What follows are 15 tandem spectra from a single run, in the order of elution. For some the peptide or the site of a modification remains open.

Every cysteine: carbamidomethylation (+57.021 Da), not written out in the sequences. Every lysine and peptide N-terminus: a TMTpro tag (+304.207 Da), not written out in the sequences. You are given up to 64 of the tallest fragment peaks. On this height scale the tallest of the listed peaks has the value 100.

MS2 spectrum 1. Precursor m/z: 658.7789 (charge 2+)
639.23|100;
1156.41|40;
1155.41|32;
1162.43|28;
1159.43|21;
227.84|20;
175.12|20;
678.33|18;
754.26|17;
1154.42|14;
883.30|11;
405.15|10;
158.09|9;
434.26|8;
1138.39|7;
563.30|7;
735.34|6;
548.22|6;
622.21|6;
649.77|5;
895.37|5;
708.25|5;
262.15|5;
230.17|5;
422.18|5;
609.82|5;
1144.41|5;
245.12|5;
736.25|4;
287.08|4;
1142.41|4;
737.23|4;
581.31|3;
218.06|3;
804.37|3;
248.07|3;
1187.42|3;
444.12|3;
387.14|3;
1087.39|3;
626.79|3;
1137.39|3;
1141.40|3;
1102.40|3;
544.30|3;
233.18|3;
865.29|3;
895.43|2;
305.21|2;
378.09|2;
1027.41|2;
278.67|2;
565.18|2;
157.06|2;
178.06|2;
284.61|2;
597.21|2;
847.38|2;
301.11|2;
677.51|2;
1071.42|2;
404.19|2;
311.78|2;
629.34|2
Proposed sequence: EEN(deam)GCCSR (99%)
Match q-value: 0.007; Taxon: Homo sapiens
Ion assignments: 158.09 (y1-17); 175.12 (y1); 218.06 (internal GC); 245.12 (y2-17); 248.07 (internal CS); 262.15 (y2); 305.21 (intact tag); 378.09 (internal GCC); 405.15 (y3-17); 422.18 (y3); 434.26 (b1); 563.30 (b2); 565.18 (y4-17); 622.21 (y5-17); 639.23 (y5); 649.77 (precursor-18^2); 678.33 (b3); 735.34 (b4); 736.25 (y6-18); 737.23 (y6-17); 754.26 (y6); 865.29 (y7-18); 883.30 (y7); 895.37 (b5)

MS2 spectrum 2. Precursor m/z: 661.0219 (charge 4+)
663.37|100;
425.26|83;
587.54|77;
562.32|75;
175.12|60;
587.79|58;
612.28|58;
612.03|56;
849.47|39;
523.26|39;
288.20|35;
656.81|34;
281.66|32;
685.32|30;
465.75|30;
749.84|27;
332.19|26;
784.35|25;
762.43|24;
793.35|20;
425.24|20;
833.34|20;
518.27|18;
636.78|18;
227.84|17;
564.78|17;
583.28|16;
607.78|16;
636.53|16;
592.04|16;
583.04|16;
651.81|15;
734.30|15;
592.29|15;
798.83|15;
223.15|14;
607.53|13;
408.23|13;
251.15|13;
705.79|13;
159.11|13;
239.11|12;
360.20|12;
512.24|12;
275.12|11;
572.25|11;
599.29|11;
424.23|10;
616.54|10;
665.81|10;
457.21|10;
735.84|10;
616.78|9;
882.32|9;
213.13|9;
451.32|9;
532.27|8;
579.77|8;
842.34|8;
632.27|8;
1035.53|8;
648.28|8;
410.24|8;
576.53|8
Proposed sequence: REEQT(ph)DT(ph)S(ph)DGESVTHHIR (99%)
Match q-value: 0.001; Taxon: Homo sapiens
Ion assignments: 175.12 (y1); 213.13 (y3^2); 223.15 (internal HI-28); 239.11 (internal TH); 251.15 (internal HI); 275.12 (internal HH); 281.66 (y4^2); 288.20 (y2); 332.19 (y5^2); 360.20 (b3^2); 408.23 (y3-17); 424.23 (b4^2); 425.24 (y7^2); 425.26 (y3); 465.75 (b5-98^2); 518.27 (y9^2); 523.26 (b6-98^2); 562.32 (y4); 572.25 (b6^2); 636.53 (precursor-98^4); 636.78 (precursor-98^4 M+1); 663.37 (y5); 762.43 (y6); 849.47 (y7); 1035.53 (y9)

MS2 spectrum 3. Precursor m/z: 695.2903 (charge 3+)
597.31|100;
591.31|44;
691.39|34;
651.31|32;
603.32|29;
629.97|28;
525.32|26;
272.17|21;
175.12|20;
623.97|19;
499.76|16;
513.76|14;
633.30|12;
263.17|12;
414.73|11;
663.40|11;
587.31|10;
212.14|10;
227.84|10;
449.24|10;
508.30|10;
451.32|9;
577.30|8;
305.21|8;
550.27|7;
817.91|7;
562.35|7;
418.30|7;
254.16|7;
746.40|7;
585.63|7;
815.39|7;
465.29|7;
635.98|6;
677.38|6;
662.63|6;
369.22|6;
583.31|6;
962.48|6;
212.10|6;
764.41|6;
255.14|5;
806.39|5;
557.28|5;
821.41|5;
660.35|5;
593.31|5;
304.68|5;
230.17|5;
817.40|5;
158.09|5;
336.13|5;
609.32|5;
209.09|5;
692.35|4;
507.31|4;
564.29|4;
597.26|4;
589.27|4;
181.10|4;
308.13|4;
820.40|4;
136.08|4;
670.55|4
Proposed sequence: LSGEHS(ph)ESS(ph)T(ph)PRPR (50%); LSGEHS(ph)ES(ph)ST(ph)PRPR (40%)
Too few site-determining ions to place the modification firmly.
Taxon: Homo sapiens
Ion assignments for the first candidate: 158.09 (y1-17); 175.12 (y1); 254.16 (y2-18); 255.14 (y2-17); 263.17 (y4^2); 272.17 (y2); 304.68 (y5-98^2); 305.21 (intact tag); 414.73 (b5^2); 418.30 (b1); 449.24 (b6-98^2); 507.31 (y4-18); 508.30 (y4-17); 513.76 (b7-98^2); 525.32 (y4); 557.28 (b8-98^2); 562.35 (b3); 597.26 (b8-18^2); 662.63 (precursor-98^3); 663.40 (a4); 691.39 (b4)

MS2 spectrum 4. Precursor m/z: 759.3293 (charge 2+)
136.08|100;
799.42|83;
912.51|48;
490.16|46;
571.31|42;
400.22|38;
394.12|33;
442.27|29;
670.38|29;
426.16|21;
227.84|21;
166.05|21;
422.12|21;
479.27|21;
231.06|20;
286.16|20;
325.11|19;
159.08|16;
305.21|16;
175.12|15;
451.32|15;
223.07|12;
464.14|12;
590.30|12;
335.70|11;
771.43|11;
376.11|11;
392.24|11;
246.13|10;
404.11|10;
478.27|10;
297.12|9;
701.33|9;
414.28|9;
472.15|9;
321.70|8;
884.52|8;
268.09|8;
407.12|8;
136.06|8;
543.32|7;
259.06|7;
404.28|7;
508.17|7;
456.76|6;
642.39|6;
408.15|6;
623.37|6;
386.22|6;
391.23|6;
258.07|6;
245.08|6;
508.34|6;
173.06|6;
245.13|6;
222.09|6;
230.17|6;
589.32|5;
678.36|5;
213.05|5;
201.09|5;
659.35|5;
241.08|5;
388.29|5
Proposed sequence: HEVEITS(ph)DGM(ox) (90%); HEVEIT(ph)SDGM(ox) (10%)
Too few site-determining ions to place the modification firmly.
Taxon: Homo sapiens
Ion assignments for the first candidate: 159.08 (y2-64); 166.05 (y1); 223.07 (y2); 305.21 (intact tag); 407.12 (y4-98); 414.28 (a1); 442.27 (b1); 456.76 (b5^2); 508.17 (y5-98); 543.32 (a2); 571.31 (b2); 642.39 (a3); 670.38 (b3); 771.43 (a4); 799.42 (b4); 884.52 (a5); 912.51 (b5)

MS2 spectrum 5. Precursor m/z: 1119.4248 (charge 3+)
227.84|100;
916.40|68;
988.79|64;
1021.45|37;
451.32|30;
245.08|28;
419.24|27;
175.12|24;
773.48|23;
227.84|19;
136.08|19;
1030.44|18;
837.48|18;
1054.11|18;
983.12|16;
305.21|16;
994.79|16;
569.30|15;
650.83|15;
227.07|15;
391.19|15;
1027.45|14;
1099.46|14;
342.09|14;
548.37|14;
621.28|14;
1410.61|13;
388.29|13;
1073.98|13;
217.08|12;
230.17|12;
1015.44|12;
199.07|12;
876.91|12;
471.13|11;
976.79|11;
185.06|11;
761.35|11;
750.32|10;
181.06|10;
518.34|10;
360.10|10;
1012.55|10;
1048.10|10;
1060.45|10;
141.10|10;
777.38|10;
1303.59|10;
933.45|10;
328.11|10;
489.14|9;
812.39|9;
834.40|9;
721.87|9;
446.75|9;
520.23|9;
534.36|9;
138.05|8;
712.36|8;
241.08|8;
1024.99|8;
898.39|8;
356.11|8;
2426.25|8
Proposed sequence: RGPNYTSGYGT(ph)NS(ph)ELS(ph)NPS(ph)ETESER (70%); RGPNYTSGY(ph)GTNS(ph)ELS(ph)NPS(ph)ETESER (5%)
Too few site-determining ions to place the modification firmly.
Ion assignments for the first candidate: 136.08 (immonium Y); 175.12 (y1); 305.21 (intact tag); 391.19 (y3); 446.75 (b5^2); 518.34 (b2); 520.23 (y4); 569.30 (b8^2); 621.28 (y5); 650.83 (b9^2); 750.32 (y6); 916.40 (y8-98); 1030.44 (y9-98)

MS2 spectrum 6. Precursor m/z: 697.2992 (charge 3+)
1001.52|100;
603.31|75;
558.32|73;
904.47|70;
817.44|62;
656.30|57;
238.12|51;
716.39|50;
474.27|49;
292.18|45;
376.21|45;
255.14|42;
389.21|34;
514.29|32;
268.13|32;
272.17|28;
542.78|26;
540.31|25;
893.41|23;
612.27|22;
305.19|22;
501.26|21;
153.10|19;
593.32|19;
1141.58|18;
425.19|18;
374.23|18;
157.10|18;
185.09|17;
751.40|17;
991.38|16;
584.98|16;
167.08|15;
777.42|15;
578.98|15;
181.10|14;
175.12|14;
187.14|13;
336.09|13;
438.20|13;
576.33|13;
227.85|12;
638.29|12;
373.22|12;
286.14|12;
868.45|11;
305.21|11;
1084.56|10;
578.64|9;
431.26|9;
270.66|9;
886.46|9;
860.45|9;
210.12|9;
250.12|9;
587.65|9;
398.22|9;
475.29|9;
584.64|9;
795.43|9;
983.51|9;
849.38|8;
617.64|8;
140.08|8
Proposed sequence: S(ph)TT(ph)PGT(ph)PSTIETTPR (80%); ST(ph)T(ph)PGT(ph)PSTIETTPR (15%)
Too few site-determining ions to place the modification firmly.
Taxon: Homo sapiens
Ion assignments for the first candidate: 157.10 (internal PS-28); 167.08 (internal PS-18); 175.12 (y1); 185.09 (internal PS); 255.14 (y2-17); 268.13 (internal PST-18); 272.17 (y2); 286.14 (internal PST); 305.21 (intact tag); 336.09 (internal T(ph)PG); 373.22 (y3); 474.27 (y4); 475.29 (b2-98); 501.26 (y9^2); 542.78 (y10-98^2); 603.31 (y5); 656.30 (b3-98); 716.39 (y6); 817.44 (y7); 886.46 (y8-18); 904.47 (y8); 983.51 (y9-18); 991.38 (b6-98); 1001.52 (y9); 1084.56 (y10-98); 1141.58 (y11-98)

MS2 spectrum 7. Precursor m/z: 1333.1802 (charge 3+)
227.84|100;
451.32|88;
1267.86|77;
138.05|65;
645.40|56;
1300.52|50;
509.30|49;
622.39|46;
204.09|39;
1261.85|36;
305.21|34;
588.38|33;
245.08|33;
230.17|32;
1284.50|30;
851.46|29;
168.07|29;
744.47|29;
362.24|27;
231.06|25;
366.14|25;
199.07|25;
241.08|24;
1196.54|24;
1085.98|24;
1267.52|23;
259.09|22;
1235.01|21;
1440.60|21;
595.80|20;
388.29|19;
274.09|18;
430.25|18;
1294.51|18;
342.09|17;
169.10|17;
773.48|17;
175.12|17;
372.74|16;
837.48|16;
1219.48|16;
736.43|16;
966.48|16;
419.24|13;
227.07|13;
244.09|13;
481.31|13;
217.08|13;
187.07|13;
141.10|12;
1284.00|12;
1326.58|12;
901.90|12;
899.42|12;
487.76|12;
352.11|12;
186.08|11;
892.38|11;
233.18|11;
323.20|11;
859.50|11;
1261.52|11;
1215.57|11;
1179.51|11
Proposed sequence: GFINDDDDEDEGEEDEGS(ph)DS(ph)GDSEDDVGHK picked at isotope +1 (65%); GFINDDDDEDEGEEDEGSDS(ph)GDS(ph)EDDVGHK picked at isotope +1 (15%); GFINDDDDEDEGEEDEGS(ph)DSGDS(ph)EDDVGHK picked at isotope +1 (15%)
Too few site-determining ions to place the modification firmly.
Taxon: Homo sapiens
Ion assignments for the first candidate: 305.21 (intact tag); 323.20 (y3^2); 362.24 (b1); 372.74 (y4^2); 430.25 (y5^2); 451.32 (y1); 481.31 (a2); 487.76 (y6^2); 509.30 (b2); 588.38 (y2); 595.80 (y8^2); 622.39 (b3); 645.40 (y3); 736.43 (b4); 744.47 (y4); 851.46 (b5); 859.50 (y5); 966.48 (b6); 1179.51 (b8-17); 1196.54 (b8); 1440.60 (b10)

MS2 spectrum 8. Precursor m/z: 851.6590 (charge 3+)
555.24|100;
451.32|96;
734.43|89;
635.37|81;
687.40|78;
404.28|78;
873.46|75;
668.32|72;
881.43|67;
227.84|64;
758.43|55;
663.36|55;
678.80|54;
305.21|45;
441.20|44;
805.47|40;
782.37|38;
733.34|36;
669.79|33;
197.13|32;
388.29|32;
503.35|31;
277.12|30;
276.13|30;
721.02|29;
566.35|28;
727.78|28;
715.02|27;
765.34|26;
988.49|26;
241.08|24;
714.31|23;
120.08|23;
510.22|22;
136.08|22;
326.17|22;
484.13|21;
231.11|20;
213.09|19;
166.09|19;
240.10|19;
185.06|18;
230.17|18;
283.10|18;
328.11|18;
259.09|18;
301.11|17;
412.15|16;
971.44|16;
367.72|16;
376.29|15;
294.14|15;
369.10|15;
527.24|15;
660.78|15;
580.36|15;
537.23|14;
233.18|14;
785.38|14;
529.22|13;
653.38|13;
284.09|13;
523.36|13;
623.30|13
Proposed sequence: VVS(ph)DADDS(ph)DS(ph)DAVS(ph)DK (98%)
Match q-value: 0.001; Taxon: Homo sapiens
Ion assignments: 305.21 (intact tag); 367.72 (y4-98^2); 376.29 (a1); 404.28 (b1); 451.32 (y1); 503.35 (b2); 566.35 (y2); 635.37 (y3-98); 687.40 (b4-98); 733.34 (y3); 734.43 (y4-98); 758.43 (b5-98); 785.38 (b4); 805.47 (y5-98); 873.46 (b6-98); 971.44 (b6); 988.49 (b7-98)

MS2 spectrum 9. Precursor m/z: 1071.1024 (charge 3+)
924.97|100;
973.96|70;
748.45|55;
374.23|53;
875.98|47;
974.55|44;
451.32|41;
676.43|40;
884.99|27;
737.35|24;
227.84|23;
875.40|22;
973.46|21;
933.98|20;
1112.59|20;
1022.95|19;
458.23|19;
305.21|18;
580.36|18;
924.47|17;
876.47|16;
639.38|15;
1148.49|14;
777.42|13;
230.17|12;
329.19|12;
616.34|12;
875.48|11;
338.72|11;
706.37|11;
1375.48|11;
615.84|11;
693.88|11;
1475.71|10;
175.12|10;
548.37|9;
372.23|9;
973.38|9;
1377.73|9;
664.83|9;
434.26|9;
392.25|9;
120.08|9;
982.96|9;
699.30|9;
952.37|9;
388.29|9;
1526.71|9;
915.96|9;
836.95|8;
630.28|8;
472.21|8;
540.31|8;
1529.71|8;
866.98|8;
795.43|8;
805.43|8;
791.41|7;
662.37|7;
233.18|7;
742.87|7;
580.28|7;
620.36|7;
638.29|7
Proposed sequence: RAQT(ph)ASSIEVGVGEPVS(ph)S(ph)DS(ph)GDEGPR (70%); RAQTAS(ph)SIEVGVGEPVS(ph)S(ph)DS(ph)GDEGPR (10%); RAQTASS(ph)IEVGVGEPVS(ph)S(ph)DS(ph)GDEGPR (10%)
Too few site-determining ions to place the modification firmly.
Taxon: Homo sapiens
Ion assignments for the first candidate: 175.12 (y1); 305.21 (intact tag); 329.19 (y3); 372.23 (b4-98^2); 458.23 (y4); 615.84 (b9-98^2); 616.34 (b9-98^2 M+1); 630.28 (y6); 664.83 (b9^2); 693.88 (b11-98^2); 699.30 (y7-98); 742.87 (b11^2)

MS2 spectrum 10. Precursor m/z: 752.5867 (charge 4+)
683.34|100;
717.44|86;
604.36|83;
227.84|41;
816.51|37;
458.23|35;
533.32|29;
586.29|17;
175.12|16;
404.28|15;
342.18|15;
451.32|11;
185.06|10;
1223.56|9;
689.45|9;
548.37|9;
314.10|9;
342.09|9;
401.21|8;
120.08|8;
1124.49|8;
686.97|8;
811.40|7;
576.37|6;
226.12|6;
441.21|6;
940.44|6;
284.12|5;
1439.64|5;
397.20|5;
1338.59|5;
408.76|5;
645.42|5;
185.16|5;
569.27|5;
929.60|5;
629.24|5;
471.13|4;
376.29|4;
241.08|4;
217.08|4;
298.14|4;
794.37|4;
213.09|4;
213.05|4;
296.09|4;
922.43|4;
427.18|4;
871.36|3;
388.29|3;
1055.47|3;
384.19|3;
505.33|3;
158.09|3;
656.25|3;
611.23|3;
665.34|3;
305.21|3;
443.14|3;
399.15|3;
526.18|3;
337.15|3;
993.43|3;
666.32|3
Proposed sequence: VEAIVIS(ph)DEETDVS(ph)DEQPQGPER picked at isotope +1 (95%); VEAIVISDEET(ph)DVS(ph)DEQPQGPER picked at isotope +1 (5%)
Too few site-determining ions to place the modification firmly.
Taxon: Homo sapiens
Ion assignments for the first candidate: 158.09 (y1-17); 175.12 (y1); 217.08 (internal TD); 226.12 (internal QP); 284.12 (internal GPE); 305.21 (intact tag); 342.18 (y6^2); 376.29 (a1); 384.19 (y3-17); 397.20 (y7-18^2); 401.21 (y3); 404.28 (b1); 441.21 (y4-17); 458.23 (y4); 505.33 (a2); 533.32 (b2); 569.27 (y5-17); 576.37 (a3); 586.29 (y5); 604.36 (b3); 665.34 (y6-18); 666.32 (y6-17); 683.34 (y6); 689.45 (a4); 717.44 (b4); 794.37 (y7-17); 811.40 (y7); 816.51 (b5); 922.43 (y8-18); 929.60 (b6); 940.44 (y8); 1055.47 (y9); 1124.49 (y10-98); 1223.56 (y11-98); 1338.59 (y12-98); 1439.64 (y13-98)

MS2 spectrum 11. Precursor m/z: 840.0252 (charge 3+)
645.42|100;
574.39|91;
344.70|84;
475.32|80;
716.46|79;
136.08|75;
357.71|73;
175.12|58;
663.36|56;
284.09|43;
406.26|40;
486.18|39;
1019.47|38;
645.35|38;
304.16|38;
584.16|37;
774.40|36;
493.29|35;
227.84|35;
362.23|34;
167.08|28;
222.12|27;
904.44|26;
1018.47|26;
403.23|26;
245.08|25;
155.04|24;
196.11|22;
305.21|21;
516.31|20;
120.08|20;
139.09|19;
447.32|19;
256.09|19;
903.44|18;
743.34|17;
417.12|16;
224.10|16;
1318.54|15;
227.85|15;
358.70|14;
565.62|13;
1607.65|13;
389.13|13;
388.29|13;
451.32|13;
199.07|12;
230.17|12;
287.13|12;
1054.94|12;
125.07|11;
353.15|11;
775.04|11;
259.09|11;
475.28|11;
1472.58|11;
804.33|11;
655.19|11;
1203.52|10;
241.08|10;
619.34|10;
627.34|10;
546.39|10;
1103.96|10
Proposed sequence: GLVAAY(ph)S(ph)GDSDN(deam)EEELVER (90%)
Taxon: Homo sapiens
Ion assignments: 136.08 (immonium Y); 175.12 (y1); 241.08 (internal EE-18); 245.08 (internal N(deam)E); 259.09 (internal EE); 287.13 (y2-17); 304.16 (y2); 305.21 (intact tag); 362.23 (b1); 403.23 (y3); 447.32 (a2); 475.32 (b2); 516.31 (y4); 546.39 (a3); 574.39 (b3); 627.34 (y5-18); 645.35 (y5); 645.42 (b4); 716.46 (b5); 774.40 (y6); 903.44 (y7); 1018.47 (y8)

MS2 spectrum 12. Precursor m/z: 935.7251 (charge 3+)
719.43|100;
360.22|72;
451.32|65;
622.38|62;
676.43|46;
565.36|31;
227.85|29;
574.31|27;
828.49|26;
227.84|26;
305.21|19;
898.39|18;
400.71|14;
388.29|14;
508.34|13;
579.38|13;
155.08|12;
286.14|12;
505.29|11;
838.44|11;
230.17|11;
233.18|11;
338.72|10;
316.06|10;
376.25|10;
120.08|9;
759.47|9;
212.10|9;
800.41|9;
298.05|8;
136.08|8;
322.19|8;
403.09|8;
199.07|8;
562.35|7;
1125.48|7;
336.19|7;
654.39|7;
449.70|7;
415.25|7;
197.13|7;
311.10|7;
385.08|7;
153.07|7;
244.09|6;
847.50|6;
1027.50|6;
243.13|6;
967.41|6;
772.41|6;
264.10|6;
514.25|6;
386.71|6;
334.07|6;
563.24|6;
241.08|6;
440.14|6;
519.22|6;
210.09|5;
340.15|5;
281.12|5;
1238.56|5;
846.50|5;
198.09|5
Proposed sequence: AES(ph)PES(ph)SAIES(ph)TQST(ph)PQK (40%); AES(ph)PES(ph)SAIEST(ph)QST(ph)PQK (20%); AES(ph)PESS(ph)AIES(ph)TQST(ph)PQK (15%); AES(ph)PESS(ph)AIEST(ph)QST(ph)PQK (10%)
Too few site-determining ions to place the modification firmly.
Taxon: Homo sapiens
Ion assignments for the first candidate: 305.21 (intact tag); 338.72 (y3^2); 376.25 (b1); 451.32 (y1); 505.29 (b2); 562.35 (y2-17); 574.31 (b3-98); 579.38 (y2); 676.43 (y3); 759.47 (y4-98); 800.41 (b5-98); 846.50 (y5-98); 898.39 (b5); 967.41 (b6-98); 1125.48 (b8-98); 1238.56 (b9-98)

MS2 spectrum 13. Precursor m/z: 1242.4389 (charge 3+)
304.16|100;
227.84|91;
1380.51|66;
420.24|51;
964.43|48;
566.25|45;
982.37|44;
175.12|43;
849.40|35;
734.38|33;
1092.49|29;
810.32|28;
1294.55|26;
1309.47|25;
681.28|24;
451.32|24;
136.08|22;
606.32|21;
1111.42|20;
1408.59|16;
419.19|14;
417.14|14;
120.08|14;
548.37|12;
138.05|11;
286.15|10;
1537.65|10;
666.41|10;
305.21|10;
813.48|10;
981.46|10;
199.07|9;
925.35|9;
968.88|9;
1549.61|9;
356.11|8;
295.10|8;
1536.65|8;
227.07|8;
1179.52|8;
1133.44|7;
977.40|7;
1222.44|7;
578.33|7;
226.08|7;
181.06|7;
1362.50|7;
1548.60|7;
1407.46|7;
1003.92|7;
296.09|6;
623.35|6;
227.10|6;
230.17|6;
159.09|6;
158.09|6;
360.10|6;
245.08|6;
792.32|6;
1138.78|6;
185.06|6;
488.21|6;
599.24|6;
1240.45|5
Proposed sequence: DWQDDQSDNQS(ph)DYS(ph)VAS(ph)EEGDEDFDER (40%); DWQDDQSDNQS(ph)DY(ph)SVAS(ph)EEGDEDFDER (35%); DWQDDQSDNQSDY(ph)S(ph)VAS(ph)EEGDEDFDER (25%)
Too few site-determining ions to place the modification firmly.
Taxon: Homo sapiens
Ion assignments for the first candidate: 120.08 (immonium F); 136.08 (immonium Y); 158.09 (y1-17); 159.09 (immonium W); 175.12 (y1); 227.07 (internal DE-18); 245.08 (internal DE); 286.15 (y2-18); 304.16 (y2); 305.21 (intact tag); 360.10 (internal DED); 419.19 (y3); 420.24 (b1); 566.25 (y4); 578.33 (a2); 606.32 (b2); 681.28 (y5); 734.38 (b3); 792.32 (y6-18); 810.32 (y6); 849.40 (b4); 925.35 (y7); 964.43 (b5); 982.37 (y8); 1092.49 (b6); 1111.42 (y9); 1179.52 (b7); 1222.44 (y10-18); 1240.45 (y10); 1294.55 (b8); 1309.47 (y11-98); 1380.51 (y12-98); 1407.46 (y11); 1408.59 (b9); 1536.65 (b10); 1537.65 (b10 M+1)

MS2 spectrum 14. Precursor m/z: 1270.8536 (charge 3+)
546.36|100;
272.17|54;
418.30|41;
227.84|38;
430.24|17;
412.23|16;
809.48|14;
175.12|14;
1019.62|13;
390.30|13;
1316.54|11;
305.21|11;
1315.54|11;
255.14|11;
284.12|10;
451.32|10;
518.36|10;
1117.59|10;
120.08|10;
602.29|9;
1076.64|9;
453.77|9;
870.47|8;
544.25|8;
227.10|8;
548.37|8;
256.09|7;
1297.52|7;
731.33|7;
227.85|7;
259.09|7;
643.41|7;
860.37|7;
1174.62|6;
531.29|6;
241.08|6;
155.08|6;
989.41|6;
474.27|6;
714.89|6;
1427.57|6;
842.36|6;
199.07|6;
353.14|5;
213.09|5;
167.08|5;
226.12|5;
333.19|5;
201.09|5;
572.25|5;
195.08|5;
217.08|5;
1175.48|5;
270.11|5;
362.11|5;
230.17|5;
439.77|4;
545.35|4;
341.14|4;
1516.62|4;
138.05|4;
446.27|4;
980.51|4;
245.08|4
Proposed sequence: LQPPS(ph)PLGPEGSVEES(ph)EAEAS(ph)GEEEEGDGTPR (45%); LQPPS(ph)PLGPEGS(ph)VEESEAEAS(ph)GEEEEGDGTPR (35%); LQPPS(ph)PLGPEGS(ph)VEES(ph)EAEASGEEEEGDGTPR (10%)
Too few site-determining ions to place the modification firmly.
Taxon: Homo sapiens
Ion assignments for the first candidate: 155.08 (internal GP); 175.12 (y1); 201.09 (internal EA); 226.12 (internal QP); 227.10 (internal PE); 241.08 (internal EE-18); 255.14 (y2-17); 259.09 (internal EE); 272.17 (y2); 284.12 (internal GPE); 305.21 (intact tag); 341.14 (internal GPEG); 362.11 (internal PPS(ph)); 390.30 (a1); 412.23 (y4-18); 418.30 (b1); 430.24 (y4); 518.36 (a2); 546.36 (b2); 572.25 (internal PPS(ph)PL); 602.29 (y6); 643.41 (b3); 731.33 (y7); 809.48 (b5-98); 842.36 (y8-18); 860.37 (y8); 989.41 (y9); 1019.62 (b7-98); 1076.64 (b8-98); 1117.59 (b7); 1174.62 (b8); 1175.48 (y11); 1315.54 (y13-98); 1316.54 (y13-98 M+1)

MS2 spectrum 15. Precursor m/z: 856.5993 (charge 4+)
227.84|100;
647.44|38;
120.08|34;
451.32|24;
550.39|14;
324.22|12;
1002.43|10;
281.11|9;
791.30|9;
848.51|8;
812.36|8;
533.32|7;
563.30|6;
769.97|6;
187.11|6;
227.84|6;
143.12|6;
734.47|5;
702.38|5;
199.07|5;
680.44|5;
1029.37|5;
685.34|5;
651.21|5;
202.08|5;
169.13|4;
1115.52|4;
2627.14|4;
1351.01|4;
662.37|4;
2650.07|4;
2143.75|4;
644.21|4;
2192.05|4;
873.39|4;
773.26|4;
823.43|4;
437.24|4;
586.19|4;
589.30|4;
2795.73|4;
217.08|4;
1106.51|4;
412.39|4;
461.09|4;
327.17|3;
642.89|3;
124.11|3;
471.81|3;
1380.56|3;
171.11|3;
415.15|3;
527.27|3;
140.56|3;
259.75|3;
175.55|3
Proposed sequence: EEGS(ph)S(ph)DEIS(ph)S(ph)GVGDSESEGLNSPVK (10%); EEGS(ph)S(ph)DEISS(ph)GVGDS(ph)ESEGLNSPVK (10%); EEGS(ph)S(ph)DEIS(ph)SGVGDS(ph)ESEGLNSPVK (10%); EEGS(ph)S(ph)DEISS(ph)GVGDSES(ph)EGLNSPVK (5%)
Too few site-determining ions to place the modification firmly.
Ion assignments for the first candidate: 324.22 (y3^2); 451.32 (y1); 550.39 (y2); 563.30 (b2); 647.44 (y3); 734.47 (y4); 848.51 (y5)

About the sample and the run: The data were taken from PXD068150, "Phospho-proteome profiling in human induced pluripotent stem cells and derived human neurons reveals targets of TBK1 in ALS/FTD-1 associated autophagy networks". Organism of origin: Homo sapiens. Cell pellets lysed in guanidine HCl, reduced, alkylated, LysC/trypsin digested, TMTpro 18-plex labelled and pooled; TiO2 phosphopeptide enrichment with flow-through kept; high-pH reversed-phase fractionation; Orbitrap LC-MS/MS with HCD MS2. Conditions of this sample: method: TMTpro 18-plex, Orbitrap HCD MS2. The proteins had been digested by trypsin. The data were collected using HCD fragmentation.